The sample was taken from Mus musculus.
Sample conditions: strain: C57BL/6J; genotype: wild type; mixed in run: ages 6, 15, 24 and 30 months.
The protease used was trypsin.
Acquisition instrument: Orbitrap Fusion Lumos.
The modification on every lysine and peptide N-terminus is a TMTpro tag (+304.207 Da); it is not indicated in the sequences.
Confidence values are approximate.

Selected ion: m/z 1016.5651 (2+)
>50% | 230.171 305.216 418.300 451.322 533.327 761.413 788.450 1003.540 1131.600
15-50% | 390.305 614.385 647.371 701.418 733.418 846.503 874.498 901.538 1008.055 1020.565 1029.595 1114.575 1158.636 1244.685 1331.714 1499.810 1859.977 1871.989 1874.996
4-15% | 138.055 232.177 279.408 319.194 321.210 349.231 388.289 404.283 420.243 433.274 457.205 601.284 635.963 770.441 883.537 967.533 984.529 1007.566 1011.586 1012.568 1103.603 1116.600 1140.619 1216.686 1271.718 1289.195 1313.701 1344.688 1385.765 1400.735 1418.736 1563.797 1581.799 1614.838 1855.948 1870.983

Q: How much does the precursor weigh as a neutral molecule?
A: Mass (neutral) 2031.116 Da, computed as (m/z − 1.00728) × 2.

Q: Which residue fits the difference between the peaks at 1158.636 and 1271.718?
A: The difference is 113.082, which corresponds to leucine or isoleucine (L/I), residue mass 113.084.

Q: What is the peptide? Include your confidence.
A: IDNNIEQISSYK - 0.99

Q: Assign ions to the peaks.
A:
whole tag	305.216
a(1)	390.305
b(1)	418.300
y(1)	451.322
int DNNI	457.205
b(2)	533.327
y(2)	614.385
b(3)	647.371
y(3)	701.418
a(4)	733.418
b(4)	761.413
y(4)-18	770.441
y(4)	788.450
a(5)	846.503
b(5)	874.498
y(5)	901.538
b(6)	1003.540
prec-18^2+	1007.566
prec-17^2+	1008.055
y(6)-18	1011.586
y(6)-17	1012.568
y(6)	1029.595
a(7)	1103.603
b(7)-17	1114.575
b(7)	1131.600
y(7)-18	1140.619
y(7)	1158.636
a(8)	1216.686
b(8)	1244.685
y(8)	1271.718
b(9)-18	1313.701
b(9)	1331.714
y(9)	1385.765
b(10)-18	1400.735
y(10)	1499.810
b(11)-18	1563.797
b(11)	1581.799
y(11)	1614.838

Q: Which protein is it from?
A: Keratin, type I cytoskeletal 10 (KRT10, P13645, Homo sapiens), residues 351 to 362.

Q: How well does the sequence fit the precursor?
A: m/z calculated: 1016.5640. Resulting error: +1.1 ppm.

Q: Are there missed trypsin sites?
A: Zero.